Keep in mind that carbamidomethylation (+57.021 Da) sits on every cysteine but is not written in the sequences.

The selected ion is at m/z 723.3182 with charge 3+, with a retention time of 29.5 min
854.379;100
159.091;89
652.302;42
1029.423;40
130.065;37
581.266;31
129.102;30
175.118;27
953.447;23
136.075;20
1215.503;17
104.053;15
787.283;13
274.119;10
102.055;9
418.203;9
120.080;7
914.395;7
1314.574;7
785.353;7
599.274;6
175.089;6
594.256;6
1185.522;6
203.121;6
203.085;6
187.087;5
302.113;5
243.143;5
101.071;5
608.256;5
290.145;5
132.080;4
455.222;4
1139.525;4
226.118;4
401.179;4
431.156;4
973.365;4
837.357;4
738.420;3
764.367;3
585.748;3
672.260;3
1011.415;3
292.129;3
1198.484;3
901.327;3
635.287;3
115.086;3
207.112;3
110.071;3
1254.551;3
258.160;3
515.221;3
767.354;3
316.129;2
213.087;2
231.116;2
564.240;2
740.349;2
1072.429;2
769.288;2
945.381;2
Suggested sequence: KNPDGSWEDWVMAAYQDR (99%)
PTMs: none
Elemental formula: C95H134N26O31S
Monoisotopic mass: 2166.9429 Da
Mass error: -4.7 ppm
Assigned peaks:
Imm-Q: 101.07
Imm-E: 102.06
Imm-M: 104.05
Imm-Y: 136.08
Imm-W: 159.09
int MA-CO: 175.09
y1+: 175.12
int MA: 203.09
int VM-CO: 203.12
int PD: 213.09
b2-NH3+: 226.12
int VM: 231.12
b2+: 243.14
int SW: 274.12
y2+: 290.15
int YQ: 292.13
int DW: 302.11
int WE: 316.13
y3-NH3+: 401.18
y3+: 418.20
int WED: 431.16
b4+: 455.22
y4-NH3+: 564.24
y4+: 581.27
b6+: 599.27
b10++: 608.26
y5+: 652.30
int PDGSWE: 672.26
b7+: 785.35
y7-NH3+: 837.36
y7+: 854.38
b8+: 914.40
y8+: 953.45
b9-H2O+: 1011.42
b9+: 1029.42
y9+: 1139.53
b10-NH3+: 1198.48
b10+: 1215.50
y10+: 1254.55
b11+: 1314.57

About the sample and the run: For digestion, trypsin was used. Instrument for these spectra: Orbitrap Exploris 480.